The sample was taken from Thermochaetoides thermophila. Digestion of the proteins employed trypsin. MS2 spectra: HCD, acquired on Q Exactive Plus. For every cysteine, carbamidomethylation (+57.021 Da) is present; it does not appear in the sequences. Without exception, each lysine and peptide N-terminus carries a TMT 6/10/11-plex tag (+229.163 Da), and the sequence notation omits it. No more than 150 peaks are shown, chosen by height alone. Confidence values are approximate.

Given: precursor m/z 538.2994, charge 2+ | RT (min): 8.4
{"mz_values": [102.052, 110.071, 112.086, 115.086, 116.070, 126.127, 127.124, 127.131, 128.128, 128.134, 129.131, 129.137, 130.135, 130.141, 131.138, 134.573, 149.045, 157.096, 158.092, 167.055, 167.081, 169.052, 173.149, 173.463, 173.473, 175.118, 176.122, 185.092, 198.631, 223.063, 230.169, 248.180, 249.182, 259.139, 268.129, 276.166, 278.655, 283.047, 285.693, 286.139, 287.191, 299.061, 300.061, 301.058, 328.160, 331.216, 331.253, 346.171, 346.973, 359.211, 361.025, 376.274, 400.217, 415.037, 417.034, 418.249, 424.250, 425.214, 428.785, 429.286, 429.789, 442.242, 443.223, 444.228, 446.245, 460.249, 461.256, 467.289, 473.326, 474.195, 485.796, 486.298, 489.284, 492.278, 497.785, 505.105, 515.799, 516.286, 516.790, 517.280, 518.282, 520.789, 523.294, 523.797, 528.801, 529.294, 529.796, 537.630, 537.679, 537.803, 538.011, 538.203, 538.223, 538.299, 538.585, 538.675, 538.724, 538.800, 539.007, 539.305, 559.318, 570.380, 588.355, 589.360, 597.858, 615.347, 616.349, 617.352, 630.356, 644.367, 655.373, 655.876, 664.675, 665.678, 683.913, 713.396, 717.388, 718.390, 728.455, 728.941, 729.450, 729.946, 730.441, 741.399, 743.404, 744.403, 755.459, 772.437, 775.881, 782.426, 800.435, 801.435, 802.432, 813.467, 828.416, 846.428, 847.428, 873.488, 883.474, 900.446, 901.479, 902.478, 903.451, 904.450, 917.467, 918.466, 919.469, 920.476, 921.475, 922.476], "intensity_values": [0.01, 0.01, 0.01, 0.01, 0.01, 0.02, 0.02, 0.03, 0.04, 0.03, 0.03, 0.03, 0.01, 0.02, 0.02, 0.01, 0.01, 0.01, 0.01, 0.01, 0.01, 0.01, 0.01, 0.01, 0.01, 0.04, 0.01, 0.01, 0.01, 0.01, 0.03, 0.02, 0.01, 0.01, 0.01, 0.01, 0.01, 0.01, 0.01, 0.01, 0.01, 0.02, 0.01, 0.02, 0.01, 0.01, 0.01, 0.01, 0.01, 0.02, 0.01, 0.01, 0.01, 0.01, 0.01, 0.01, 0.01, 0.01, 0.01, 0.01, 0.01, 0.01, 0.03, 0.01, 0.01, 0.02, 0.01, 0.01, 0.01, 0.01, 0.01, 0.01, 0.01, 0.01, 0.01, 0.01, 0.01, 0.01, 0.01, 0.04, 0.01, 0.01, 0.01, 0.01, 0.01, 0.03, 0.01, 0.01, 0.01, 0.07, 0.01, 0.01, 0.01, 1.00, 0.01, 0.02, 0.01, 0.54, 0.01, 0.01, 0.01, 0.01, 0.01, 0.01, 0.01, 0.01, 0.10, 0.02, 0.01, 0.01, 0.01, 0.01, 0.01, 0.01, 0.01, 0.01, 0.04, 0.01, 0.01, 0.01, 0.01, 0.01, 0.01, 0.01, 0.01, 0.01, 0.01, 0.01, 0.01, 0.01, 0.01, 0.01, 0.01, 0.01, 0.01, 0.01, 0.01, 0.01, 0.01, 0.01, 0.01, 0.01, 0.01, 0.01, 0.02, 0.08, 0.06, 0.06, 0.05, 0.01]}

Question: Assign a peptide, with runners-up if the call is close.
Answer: ESAVPSTR - high, 99%

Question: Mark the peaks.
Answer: imm. R-NH3 at 112.086; tag reporter at 126.127; tag reporter at 127.124; tag reporter at 127.131; tag reporter at 128.128; tag reporter at 128.134; tag reporter at 129.131; tag reporter at 129.137; tag reporter at 130.135; tag reporter at 130.141; tag reporter at 131.138; internal-PS-CO at 157.096; y1-NH3 at 158.092; internal-PS-H2O at 167.081; y1 at 175.118; y1 isotope at 176.122; internal-PS at 185.092; whole tag at 230.169; y2-NH3 at 259.139; internal-PST-H2O at 268.129; y2 at 276.166; internal-PST at 286.139; a1 at 331.216; y3-NH3 at 346.171; b1 at 359.211; a2 at 418.249; y4-H2O at 442.242; y4-NH3 at 443.223; y4-NH3 isotope at 444.228; b2 at 446.245; y4 at 460.249; y4 isotope at 461.256; a3 at 489.284; b3 at 517.280; b3 isotope at 518.282; prec-H2O++ at 529.294; prec-H2O++ isotope at 529.796; prec++ at 538.299; y5 at 559.318; a4 at 588.355; a4 isotope at 589.360; b4 at 616.349; b4 isotope at 617.352; y6 at 630.356; b5 at 713.396; y7 at 717.388; y7 isotope at 718.390; a6 at 772.437; b6-H2O at 782.426; b6 at 800.435; b6 isotope at 801.435; b6 2nd isotope at 802.432; a7 at 873.488; b7-H2O at 883.474; b7 at 901.479; b7 isotope at 902.478

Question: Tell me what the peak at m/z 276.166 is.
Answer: m/z: 276.166 | Ion: y2 | Description: the last 2 residues (TR), charge 1+

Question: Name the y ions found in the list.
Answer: y1, y2, y4, y5, y6 and y7.

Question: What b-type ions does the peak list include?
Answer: b1, b2, b3, b4, b5, b6 and b7.